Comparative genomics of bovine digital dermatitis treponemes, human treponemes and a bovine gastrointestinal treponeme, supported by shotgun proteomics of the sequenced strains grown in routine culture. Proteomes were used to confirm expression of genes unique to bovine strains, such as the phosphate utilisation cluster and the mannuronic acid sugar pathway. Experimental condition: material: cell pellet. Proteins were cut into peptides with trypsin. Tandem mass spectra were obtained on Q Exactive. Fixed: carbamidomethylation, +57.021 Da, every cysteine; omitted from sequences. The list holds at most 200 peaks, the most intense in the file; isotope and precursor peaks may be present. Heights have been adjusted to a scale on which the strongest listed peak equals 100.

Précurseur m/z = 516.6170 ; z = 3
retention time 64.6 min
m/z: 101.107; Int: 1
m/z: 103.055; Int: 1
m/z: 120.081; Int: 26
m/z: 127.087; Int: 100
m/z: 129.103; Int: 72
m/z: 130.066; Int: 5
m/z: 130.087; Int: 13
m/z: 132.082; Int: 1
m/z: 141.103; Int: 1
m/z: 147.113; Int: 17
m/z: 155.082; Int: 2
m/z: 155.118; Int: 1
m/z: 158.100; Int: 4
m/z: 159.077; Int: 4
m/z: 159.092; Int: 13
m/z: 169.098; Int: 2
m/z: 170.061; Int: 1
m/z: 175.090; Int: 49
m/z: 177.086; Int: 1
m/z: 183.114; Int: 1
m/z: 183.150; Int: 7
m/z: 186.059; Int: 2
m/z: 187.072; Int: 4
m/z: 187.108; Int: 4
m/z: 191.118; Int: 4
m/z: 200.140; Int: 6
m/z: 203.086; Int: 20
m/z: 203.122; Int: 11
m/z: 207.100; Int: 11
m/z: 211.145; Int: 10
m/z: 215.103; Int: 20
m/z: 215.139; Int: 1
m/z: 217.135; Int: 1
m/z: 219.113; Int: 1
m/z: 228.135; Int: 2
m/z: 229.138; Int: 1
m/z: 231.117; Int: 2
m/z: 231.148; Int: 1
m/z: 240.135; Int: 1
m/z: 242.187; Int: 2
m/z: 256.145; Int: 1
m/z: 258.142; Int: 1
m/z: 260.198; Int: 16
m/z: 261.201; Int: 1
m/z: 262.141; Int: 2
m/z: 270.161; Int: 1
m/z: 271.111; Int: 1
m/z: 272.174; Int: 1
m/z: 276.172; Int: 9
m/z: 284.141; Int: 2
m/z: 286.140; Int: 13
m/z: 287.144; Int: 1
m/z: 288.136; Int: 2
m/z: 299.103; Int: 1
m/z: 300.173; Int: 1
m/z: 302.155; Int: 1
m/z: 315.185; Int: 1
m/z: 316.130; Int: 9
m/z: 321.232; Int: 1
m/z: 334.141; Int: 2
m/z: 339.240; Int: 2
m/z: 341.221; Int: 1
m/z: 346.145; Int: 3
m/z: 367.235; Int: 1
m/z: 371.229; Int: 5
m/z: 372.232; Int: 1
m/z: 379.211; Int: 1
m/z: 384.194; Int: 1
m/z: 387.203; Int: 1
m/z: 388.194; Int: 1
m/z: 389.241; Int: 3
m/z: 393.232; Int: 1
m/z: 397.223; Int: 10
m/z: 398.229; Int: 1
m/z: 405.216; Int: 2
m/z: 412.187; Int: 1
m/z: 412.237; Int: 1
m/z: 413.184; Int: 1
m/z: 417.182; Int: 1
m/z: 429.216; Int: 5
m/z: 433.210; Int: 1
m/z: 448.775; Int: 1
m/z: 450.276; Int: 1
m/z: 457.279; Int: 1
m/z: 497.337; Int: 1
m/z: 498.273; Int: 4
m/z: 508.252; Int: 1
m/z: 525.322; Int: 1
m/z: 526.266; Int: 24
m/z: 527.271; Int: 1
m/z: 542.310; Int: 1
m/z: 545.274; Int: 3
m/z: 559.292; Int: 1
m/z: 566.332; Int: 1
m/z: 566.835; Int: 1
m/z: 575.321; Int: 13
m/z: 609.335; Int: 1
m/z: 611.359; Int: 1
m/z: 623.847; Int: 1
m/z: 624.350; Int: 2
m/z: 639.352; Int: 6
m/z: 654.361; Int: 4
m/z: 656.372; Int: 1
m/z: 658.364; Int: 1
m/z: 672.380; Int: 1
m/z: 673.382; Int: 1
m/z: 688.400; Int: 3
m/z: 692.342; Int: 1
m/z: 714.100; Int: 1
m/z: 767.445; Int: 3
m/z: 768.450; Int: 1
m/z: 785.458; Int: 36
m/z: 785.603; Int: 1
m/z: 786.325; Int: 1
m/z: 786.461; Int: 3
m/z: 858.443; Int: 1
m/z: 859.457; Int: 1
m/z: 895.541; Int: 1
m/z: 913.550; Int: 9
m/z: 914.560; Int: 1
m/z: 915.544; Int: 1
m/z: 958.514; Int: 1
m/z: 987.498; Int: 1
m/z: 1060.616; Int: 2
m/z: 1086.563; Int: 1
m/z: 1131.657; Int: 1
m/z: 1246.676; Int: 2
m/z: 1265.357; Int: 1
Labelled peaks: 147.11 y1 +K, 260.20 y2 +L, 389.24 y3 +E, 575.32 y4 +W, 688.40 y5 +I, 785.46 y6 +P, 393.23 y6^2, 913.55 y7 +K, 457.28 y7^2, 1060.62 y8 +F, 1131.66 y9 +A, 566.33 y9^2, 1246.68 y10 +D, 623.85 y10^2, 203.09 b2 +AM, 302.16 b3 +V, 417.18 b4 +D, 129.10 y1-H2O, 130.09 y1-NH3, 242.19 y2-H2O, 371.23 y3-H2O, 767.45 y6-H2O, 895.54 y7-H2O, 284.14 b3-H2O, 175.09 a2, 286.14 internal VDA, 334.14 internal DAF, 339.24 internal KPI, 346.15 internal MVD, 397.22 internal PIW, 429.22 internal IWE, 433.21 internal VDAF, 525.32 internal KPIW, 526.27 internal PIWE, 639.35 internal PIWEL, 101.11 imm(K), 120.08 imm(F), 159.09 imm(W), 261.20 y2 M+1, 287.14 internal VDA M+1, 372.23 y3-H2O M+1, 398.23 internal PIW M+1, 527.27 internal PIWE M+1, 768.45 y6-H2O M+1, 786.46 y6 M+1, 914.56 y7 M+1
Assignment: AMVDAFKPIWELK, probability 0.99
Modified residues: none
Chemical formula: C74H114N16O18S
Mass error: +4.8 ppm
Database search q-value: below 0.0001
Protein: Glutamate dehydrogenase (gluD, A0A0B7GUB4)
Residues: 380-392